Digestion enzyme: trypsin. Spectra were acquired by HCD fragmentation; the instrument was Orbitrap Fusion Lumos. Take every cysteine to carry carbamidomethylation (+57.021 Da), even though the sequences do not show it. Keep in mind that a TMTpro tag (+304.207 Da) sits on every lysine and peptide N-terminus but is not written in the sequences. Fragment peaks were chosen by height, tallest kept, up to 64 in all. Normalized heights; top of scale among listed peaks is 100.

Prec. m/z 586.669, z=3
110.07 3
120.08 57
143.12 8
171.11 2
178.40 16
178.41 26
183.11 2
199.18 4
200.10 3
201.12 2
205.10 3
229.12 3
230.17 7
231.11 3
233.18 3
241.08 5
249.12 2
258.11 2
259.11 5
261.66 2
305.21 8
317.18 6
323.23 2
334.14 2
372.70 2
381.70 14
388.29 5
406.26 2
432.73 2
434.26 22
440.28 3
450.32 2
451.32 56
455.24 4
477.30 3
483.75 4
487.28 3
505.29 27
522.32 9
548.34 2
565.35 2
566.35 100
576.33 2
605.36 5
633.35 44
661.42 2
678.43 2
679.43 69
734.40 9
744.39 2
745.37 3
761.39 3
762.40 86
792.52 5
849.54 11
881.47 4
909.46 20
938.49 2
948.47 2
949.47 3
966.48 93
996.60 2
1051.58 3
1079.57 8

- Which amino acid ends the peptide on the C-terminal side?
  K (lysine).

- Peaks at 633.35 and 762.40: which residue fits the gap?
  Observed difference: 129.05. Matching residue: glutamate (E). Residue mass: 129.04.

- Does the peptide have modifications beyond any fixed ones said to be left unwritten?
  No reportable modification.

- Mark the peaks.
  {"120.08": "immonium F", "143.12": "internal GI-CO", "171.11": "internal GI", "200.10": "internal AQ", "201.12": "internal LD-CO", "205.10": "internal FG", "229.12": "internal LD", "258.11": "internal QE", "305.21": "tag ion", "334.14": "internal EFG", "406.26": "a1", "434.26": "b1", "451.32": "y1", "477.30": "a2", "487.28": "b2-H2O", "505.29": "b2", "548.34": "y2-H2O", "566.35": "y2", "605.36": "a3", "633.35": "b3", "661.42": "y3-H2O", "679.43": "y3", "734.40": "a4", "744.39": "b4-H2O", "745.37": "b4-NH3", "762.40": "b4", "792.52": "y4", "849.54": "y5", "881.47": "a5", "909.46": "b5", "938.49": "a6", "948.47": "b6-H2O", "966.48": "b6", "996.60": "y6", "1051.58": "a7", "1079.57": "b7"}

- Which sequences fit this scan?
  EAQEFGILDK (confidence 99%)

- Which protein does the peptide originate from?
  ATP-dependent Clp protease proteolytic subunit, mitochondrial (CLPP, Q16740), residues 234 to 243.